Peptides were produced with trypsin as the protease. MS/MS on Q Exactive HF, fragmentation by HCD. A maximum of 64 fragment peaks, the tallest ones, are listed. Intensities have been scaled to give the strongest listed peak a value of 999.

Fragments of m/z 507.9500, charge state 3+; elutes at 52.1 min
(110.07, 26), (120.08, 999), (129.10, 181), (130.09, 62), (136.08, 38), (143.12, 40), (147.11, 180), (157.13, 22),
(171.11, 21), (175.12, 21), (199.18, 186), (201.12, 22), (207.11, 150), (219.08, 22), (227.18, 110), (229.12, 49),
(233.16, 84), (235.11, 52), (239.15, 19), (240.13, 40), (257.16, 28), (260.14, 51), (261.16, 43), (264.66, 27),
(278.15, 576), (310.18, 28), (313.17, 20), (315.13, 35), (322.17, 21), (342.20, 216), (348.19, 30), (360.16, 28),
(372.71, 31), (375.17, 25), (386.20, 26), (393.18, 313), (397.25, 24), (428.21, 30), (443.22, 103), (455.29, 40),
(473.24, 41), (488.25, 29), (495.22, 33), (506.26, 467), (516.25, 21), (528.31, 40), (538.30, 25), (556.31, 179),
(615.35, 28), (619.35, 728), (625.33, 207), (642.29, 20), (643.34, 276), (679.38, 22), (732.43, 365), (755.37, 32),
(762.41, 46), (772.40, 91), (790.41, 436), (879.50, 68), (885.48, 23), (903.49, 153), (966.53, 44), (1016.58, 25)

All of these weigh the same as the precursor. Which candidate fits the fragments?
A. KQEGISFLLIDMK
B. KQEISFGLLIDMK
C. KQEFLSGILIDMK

Chosen: A (KQEGISFLLIDMK). Matched b and y ions stand at 18 for A, 12 for B and 12 for C.

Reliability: 0.99
Fragment ions:
120.08: b2-H2O++
619.35: y5
278.15: y2
506.26: y4
790.41: b7
732.43: y6
393.18: y3
643.34: b6
342.20: int LID
625.33: b6-H2O
199.18: int LL-CO
129.10: y1-H2O
147.11: y1
556.31: b5
903.49: b8
207.11: int SF-CO
227.18: int LL
443.22: b4
772.40: b7-H2O
233.16: int FL-CO
879.50: y7
130.09: y1-NH3
235.11: int SF
260.14: y2-H2O
229.12: int ID
762.41: a7
966.53: y8
261.16: int FL
473.24: int LIDM
528.31: a5
143.12: int GI-CO
240.13: b2-NH3
455.29: int LLID
315.13: int QEG
428.21: int QEGI
348.19: int ISF
488.25: y4-H2O
257.16: b2
310.18: y5++
615.35: a6
360.16: int IDM
386.20: b3
538.30: b5-H2O
375.17: y3-H2O
1016.58: b9
885.48: b8-H2O
201.12: int IS
322.17: b6++
171.11: int GI
313.17: b6-H2O++
239.15: b2-H2O